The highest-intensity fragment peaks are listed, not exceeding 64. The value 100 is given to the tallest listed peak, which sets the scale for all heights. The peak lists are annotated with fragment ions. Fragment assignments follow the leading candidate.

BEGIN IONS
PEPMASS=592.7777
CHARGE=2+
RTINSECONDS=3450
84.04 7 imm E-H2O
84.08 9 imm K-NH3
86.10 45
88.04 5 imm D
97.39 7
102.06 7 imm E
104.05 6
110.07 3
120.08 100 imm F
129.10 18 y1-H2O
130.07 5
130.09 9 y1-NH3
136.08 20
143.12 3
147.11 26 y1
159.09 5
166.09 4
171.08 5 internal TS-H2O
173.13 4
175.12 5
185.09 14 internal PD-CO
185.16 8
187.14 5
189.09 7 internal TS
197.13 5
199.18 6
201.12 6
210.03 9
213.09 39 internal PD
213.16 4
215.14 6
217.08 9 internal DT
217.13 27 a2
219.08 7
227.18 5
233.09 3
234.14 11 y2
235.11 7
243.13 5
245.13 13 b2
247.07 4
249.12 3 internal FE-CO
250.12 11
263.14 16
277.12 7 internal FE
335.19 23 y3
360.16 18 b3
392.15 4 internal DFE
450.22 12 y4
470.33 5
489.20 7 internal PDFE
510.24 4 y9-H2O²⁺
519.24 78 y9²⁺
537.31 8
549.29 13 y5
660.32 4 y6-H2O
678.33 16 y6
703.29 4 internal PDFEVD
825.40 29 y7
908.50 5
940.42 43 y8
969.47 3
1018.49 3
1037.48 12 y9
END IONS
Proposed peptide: FPDFEVDTSK 99%
Modified residues: none
Calculated monoisotopic mass: 1183.5397 Da
Precursor error: +1.0 ppm
Bonds covered: 9 of 9
From protein: Thioredoxin domain-containing protein (PLOB_00000674, A0ABN8N4E5)
Protein's organism: Porites lobata
Measured neutral mass: 1183.541 Da
Stretches of unproven order: none

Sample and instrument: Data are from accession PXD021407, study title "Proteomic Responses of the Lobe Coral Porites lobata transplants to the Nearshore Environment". Sample source (organism): Porites lobata. Digestion protease: trypsin. The instrument in this experiment was Q Exactive; ions were fragmented by HCD.